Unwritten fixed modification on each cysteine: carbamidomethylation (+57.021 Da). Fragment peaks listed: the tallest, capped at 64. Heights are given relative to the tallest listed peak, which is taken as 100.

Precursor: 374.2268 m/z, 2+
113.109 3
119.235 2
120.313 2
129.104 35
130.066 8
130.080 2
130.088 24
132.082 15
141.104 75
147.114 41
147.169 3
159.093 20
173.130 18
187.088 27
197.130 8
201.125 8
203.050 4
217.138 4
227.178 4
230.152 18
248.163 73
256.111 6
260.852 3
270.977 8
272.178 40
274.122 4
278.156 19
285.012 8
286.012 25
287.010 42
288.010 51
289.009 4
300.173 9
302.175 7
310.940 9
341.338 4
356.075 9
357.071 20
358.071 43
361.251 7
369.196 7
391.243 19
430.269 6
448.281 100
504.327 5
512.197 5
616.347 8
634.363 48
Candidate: LWSLTK
ID confidence: 99%
Mods: none; Elemental formula: C36H58N8O9; Observed mass: 746.439 Da
Assigned peaks:
| m/z | ion |
|---|---|
| 448.281 | y4+ |
| 248.163 | y2+ |
| 634.363 | y5+ |
| 147.114 | y1+ |
| 272.178 | a2+ |
| 129.104 | y1-H2O+ |
| 130.088 | y1-NH3+ |
| 159.093 | W immonium |
| 230.152 | y2-H2O+ |
| 173.130 | internal-SL-CO |
| 300.173 | b2+ |
| 201.125 | internal-SL |
| 616.347 | y5-H2O+ |
| 302.175 | internal-SLT |
| 369.196 | b3-H2O+ |
| 361.251 | y3+ |
| 256.111 | internal-WS-H2O |
| 430.269 | y4-H2O+ |
| 274.122 | internal-WS |

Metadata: Sample species: Homo sapiens. For these spectra the fragmentation method was HCD.